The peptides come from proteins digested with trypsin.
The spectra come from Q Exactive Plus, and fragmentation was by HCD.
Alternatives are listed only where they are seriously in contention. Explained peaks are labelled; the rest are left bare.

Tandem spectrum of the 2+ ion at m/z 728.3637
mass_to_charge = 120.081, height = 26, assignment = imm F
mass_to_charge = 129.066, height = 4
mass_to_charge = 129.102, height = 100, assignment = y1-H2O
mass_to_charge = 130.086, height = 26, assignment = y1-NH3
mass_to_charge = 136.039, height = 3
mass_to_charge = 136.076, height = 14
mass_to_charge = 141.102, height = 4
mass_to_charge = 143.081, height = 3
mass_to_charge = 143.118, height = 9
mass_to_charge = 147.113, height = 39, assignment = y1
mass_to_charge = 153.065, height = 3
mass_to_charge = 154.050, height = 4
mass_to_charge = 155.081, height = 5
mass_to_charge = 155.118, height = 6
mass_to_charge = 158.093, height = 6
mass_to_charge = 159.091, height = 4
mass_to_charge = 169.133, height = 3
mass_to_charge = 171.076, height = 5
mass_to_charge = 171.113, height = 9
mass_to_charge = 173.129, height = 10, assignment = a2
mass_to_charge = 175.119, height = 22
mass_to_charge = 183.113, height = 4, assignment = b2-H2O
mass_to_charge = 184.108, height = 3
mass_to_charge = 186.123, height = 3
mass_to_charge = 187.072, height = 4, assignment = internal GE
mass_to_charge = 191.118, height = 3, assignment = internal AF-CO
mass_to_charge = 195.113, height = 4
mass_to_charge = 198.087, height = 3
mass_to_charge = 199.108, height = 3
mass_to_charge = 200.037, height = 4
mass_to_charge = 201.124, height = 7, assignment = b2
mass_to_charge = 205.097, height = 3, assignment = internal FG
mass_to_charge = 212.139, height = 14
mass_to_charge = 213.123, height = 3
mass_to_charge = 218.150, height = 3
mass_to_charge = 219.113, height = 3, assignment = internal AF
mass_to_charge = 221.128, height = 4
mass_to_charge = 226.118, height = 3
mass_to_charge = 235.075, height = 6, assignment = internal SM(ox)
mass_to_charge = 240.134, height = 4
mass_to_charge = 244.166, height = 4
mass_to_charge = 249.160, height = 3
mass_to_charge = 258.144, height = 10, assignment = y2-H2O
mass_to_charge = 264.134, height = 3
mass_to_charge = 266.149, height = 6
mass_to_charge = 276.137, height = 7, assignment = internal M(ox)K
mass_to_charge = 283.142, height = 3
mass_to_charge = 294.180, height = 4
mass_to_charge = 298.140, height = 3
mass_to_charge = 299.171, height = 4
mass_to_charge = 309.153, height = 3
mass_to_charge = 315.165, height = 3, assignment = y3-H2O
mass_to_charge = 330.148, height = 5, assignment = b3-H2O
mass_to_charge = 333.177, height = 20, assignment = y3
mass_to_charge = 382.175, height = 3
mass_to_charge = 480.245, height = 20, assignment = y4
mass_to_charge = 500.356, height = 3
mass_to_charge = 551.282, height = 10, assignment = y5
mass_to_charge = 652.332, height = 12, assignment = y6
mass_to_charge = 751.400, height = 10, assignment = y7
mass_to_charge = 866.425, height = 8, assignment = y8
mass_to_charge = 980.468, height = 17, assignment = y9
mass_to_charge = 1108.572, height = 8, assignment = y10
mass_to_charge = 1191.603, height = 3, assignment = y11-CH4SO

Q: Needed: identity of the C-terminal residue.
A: Residue: lysine (K).

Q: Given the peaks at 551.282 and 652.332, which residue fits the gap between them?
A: The gap comes to 101.050. The residue that fits is threonine (T), residue mass 101.048.

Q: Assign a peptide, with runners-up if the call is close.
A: ISM(ox)KNDVTAFGEK (confidence 0.99)

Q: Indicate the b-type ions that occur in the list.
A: b2.